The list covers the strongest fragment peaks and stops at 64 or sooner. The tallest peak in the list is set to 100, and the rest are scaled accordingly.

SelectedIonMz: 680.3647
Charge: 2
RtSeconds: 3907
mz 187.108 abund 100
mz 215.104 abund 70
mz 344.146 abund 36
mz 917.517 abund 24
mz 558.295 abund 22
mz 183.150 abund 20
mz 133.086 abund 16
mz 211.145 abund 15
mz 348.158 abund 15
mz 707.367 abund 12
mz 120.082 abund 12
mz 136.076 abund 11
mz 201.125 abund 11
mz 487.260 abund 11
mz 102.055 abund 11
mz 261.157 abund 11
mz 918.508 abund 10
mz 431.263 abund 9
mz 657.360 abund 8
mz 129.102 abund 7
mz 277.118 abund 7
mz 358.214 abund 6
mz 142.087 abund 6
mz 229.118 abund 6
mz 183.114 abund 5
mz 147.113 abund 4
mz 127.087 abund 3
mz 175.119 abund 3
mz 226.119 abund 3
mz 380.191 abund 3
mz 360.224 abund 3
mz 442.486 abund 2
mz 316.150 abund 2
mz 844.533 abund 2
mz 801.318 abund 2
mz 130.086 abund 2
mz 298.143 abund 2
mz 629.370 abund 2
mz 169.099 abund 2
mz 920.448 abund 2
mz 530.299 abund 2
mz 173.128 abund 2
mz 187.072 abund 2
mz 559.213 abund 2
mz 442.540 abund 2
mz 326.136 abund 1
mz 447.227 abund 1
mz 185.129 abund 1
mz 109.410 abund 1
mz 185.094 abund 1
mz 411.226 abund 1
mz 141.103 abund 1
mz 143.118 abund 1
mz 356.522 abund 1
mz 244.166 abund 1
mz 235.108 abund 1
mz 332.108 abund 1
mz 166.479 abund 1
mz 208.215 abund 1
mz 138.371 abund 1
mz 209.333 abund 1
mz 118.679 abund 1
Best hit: DVEVPIFEAVNK
Confidence: secure
Modified residues: none | Precursor mass error: +4.9 ppm | Explained intensity: 81% | Backbone bonds with an ion: 8 of 11 | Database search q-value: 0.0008
Fragment matches: a2+ (187.108); b2+ (215.104); b3+ (344.146); y8+ (917.517); int PIFEA (558.295); int PI-CO (183.150); int PI (211.145); int FEA (348.158); y6+ (707.367); imm F (120.082); int VE-CO (201.125); int PIFE (487.260); imm E (102.055); y2+ (261.157); y4+ (431.263); int PIFEAV (657.360); y1-H2O+ (129.102); int FE (277.118); int PIF (358.214); int VE (229.118); y1+ (147.113); y3+ (360.224); a3+ (316.150); y1-NH3+ (130.086); b3-H2O+ (326.136); int FEAV (447.227)

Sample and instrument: Cleavage enzyme: trypsin. The experiment used Q Exactive as its mass spectrometer.